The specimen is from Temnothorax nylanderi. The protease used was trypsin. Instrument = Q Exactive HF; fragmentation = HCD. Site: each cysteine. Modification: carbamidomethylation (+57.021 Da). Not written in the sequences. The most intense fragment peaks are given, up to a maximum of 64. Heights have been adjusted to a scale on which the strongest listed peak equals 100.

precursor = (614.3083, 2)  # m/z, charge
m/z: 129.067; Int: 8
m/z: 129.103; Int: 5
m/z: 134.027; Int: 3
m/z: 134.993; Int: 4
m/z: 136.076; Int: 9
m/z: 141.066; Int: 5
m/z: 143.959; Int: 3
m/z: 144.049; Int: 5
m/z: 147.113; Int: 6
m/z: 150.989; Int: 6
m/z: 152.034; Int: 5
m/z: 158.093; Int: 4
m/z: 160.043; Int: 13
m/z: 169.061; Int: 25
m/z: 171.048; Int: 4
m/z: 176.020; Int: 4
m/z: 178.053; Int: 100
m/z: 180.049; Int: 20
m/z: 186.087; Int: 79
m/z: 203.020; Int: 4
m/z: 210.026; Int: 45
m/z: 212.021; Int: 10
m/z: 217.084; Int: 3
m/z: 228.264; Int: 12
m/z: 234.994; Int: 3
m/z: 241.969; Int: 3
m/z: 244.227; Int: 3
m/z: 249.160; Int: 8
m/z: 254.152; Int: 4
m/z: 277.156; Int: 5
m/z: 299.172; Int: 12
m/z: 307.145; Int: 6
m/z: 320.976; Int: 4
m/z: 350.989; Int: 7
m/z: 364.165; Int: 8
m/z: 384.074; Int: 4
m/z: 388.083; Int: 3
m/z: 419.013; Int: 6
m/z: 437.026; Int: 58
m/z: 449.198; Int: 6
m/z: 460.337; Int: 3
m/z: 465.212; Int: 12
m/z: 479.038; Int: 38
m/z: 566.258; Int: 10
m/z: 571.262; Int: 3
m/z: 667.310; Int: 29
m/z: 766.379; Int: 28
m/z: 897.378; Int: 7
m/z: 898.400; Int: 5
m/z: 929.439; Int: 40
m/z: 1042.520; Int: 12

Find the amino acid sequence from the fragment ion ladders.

Precursor record: m/z 614.3083 | charge 2+ | neutral mass 1226.602 Da.

With water plus a proton (19.018) as the starting point, the y ladder from the C-terminus reads:
y1 147.113: +128.095 = K
y2 307.145: +160.032 = C(+57.02)
y3 364.165: +57.020 = G
y4 465.212: +101.047 = T
y5 566.258: +101.046 = T
y6 667.310: +101.052 = T
y7 766.379: +99.069 = V
y8 929.439: +163.060 = Y
y9 1042.520: +113.081 = L/I
Final y -> MH+: 185.09 = a gap that fits A + N, or G + Q (order open)

b ions: N-terminus first, starting mass one proton (1.007):
b2 186.087: +185.080 = a gap that fits A + N, or G + Q (order open)
b3 299.172: +113.085 = L/I

Partial sequence: [185.080]LYVTTTGCK. L stands for leucine or isoleucine, which have the same mass.

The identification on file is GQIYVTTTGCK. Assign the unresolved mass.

- GQ: calculated 185.080, observed 185.080
The peptide's calculated mass is 1226.597 Da.

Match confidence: 0.99
Fragment matches: 147.113 (y(1)), 307.145 (y(2)), 364.165 (y(3)), 465.212 (y(4)), 566.258 (y(5)), 667.310 (y(6)), 766.379 (y(7)), 929.439 (y(8)), 1042.520 (y(9)), 186.087 (b(2)), 299.172 (b(3)), 129.103 (y(1)-H2O), 169.061 (b(2)-NH3), 158.093 (a(2)), 136.076 (imm. Y)